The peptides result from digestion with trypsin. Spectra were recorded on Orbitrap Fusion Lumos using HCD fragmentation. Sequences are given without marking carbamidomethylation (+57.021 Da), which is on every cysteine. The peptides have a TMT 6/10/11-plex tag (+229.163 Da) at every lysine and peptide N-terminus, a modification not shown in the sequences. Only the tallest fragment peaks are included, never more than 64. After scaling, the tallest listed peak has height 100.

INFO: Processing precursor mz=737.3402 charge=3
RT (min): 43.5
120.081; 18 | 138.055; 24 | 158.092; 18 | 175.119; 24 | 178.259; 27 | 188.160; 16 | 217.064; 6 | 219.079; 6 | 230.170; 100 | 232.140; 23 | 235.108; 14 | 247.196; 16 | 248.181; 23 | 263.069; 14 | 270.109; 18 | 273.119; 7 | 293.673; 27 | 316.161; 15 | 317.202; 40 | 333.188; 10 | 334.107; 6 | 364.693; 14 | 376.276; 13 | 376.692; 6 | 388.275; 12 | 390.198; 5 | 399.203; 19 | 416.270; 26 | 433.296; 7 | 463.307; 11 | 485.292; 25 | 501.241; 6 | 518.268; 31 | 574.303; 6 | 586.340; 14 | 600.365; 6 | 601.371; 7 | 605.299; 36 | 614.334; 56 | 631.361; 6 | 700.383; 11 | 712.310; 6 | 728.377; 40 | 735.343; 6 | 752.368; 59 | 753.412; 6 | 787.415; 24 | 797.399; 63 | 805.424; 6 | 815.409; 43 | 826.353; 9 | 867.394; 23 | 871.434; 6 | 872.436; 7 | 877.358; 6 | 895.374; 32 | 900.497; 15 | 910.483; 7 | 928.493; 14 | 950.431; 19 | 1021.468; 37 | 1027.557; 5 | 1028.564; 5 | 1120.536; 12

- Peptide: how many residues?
  Residue count: 18.

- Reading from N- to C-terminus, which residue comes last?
  R, arginine.

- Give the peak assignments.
  175.12 -> y(1) +R, 232.14 -> y(2) +G, 333.19 -> y(3) +T, 518.27 -> y(5) +GQ, 605.30 -> y(6) +S, 752.37 -> y(7) +F, 376.69 -> y(7)++, 867.39 -> y(8) +D, 317.20 -> b(1) +S, 416.27 -> b(2) +V, 712.31 -> b(4) +S[Phospho]E, 826.35 -> b(5) +N, 158.09 -> y(1)-NH3, 316.16 -> y(3)-NH3, 501.24 -> y(5)-NH3, 735.34 -> y(7)-NH3, 950.43 -> y(9)-CH4SO, 1021.47 -> y(10)-CH4SO, 1120.54 -> y(11)-CH4SO, 485.29 -> b(3)-H3PO4, 614.33 -> b(4)-H3PO4, 728.38 -> b(5)-H3PO4, 815.41 -> b(6)-H3PO4, 895.37 -> b(6)-H2O, 928.49 -> b(7)-H3PO4, 1027.56 -> b(8)-H3PO4, 388.28 -> a(2), 219.08 -> AM[Oxidation] internal, 235.11 -> FS internal, 263.07 -> M[Oxidation]D internal, 273.12 -> SGQ internal, 334.11 -> AM[Oxidation]D internal, 120.08 -> imm F, 230.17 -> whole tag, 1028.56 -> b(8)-H3PO4 M+1

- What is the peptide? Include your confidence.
  SVS[Phospho]ENSLVAM[Oxidation]DFSGQTGR
Est. probability: 99%